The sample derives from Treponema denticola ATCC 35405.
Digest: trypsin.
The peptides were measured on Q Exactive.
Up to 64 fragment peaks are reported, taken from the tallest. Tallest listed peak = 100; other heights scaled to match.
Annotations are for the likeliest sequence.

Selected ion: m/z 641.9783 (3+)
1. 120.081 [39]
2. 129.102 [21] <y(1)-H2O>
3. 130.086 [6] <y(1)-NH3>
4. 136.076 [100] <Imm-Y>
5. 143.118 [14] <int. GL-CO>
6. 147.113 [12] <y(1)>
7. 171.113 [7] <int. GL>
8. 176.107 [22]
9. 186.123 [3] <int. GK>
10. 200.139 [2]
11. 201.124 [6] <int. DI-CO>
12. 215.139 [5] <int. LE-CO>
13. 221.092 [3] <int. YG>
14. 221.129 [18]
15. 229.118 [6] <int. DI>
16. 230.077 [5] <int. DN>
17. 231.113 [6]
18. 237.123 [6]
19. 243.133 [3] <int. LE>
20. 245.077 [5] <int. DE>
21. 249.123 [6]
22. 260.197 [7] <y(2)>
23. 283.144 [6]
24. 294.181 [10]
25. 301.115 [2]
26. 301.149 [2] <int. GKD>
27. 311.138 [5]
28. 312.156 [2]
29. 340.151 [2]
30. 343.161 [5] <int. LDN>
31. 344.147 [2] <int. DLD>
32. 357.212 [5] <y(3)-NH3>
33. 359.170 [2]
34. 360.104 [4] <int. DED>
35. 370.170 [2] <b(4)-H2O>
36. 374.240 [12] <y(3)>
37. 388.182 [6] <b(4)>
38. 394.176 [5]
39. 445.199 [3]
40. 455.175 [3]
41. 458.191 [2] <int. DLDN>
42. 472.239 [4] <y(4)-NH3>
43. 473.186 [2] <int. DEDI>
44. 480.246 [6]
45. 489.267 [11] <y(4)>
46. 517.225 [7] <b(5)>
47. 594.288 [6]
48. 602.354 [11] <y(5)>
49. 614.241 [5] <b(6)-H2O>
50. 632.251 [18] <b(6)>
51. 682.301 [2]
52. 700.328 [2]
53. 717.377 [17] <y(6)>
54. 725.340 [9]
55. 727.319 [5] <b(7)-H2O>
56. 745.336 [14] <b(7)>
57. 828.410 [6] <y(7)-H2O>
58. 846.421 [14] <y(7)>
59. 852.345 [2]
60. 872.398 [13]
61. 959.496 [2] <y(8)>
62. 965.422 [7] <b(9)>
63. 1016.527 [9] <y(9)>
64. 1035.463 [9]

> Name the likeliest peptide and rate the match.
SGKDEDIYGLEDLDNLK
Match probability: 99%

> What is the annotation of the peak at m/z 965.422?
The ion b(9) gives the peak at m/z 965.422; it corresponds to the first 9 residues (SGKDEDIYG), charge 1+.

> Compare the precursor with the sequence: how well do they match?
The computed m/z is 641.9776; the error is therefore +1.1 ppm.

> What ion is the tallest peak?
The peak at m/z 136.076 is the ion Imm-Y, which here means the immonium ion of tyrosine.

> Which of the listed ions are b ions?
b4, b5, b6, b7 and b9.